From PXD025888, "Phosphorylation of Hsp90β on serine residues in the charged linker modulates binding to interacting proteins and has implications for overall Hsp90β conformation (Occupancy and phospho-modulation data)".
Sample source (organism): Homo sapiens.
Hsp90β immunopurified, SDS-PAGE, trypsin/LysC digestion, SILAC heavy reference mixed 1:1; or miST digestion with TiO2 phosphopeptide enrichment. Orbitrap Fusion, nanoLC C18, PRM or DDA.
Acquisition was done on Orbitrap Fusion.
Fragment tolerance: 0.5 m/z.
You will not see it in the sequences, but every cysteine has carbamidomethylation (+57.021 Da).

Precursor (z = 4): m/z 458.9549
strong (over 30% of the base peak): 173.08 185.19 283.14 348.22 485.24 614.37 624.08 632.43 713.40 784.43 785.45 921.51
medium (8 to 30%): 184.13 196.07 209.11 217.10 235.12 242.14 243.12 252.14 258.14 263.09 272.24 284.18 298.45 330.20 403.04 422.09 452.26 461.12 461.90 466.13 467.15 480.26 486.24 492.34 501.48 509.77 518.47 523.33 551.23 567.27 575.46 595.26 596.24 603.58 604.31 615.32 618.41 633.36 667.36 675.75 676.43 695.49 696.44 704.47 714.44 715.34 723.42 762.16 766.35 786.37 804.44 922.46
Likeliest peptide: YFDGSGGNNHAVEHYR[Label:13C(6)15N(4)]
Posterior probability: 99%
Other candidates: none
Mods: a heavy SILAC label on R16
Error: +0.2 ppm
Matched intensity: 54%
Bond coverage: 13 of 15
From protein: Ubiquitin carboxyl-terminal hydrolase 5 (USP5, P45974)
Location: 223-238
Observed mass: 1831.790 Da
Residues whose order the peaks leave open: Y1-F2
Assignments: y1 at 185.19, y3^2 at 243.12, a2 at 283.14, y2-H2O at 330.20, y2 at 348.22, y3 at 485.24, y3 isotope at 486.24, y8^2 at 518.47, y9^2 at 575.46, y4 at 614.37, y4 isotope at 615.32, y11^2 at 632.43, y12^2 at 675.75, y13^2 at 704.47, y5 at 713.40, y5 isotope at 714.44, y14^2 at 762.16, y6 at 784.43, y6 isotope at 785.45, y7 at 921.51, y7 isotope at 922.46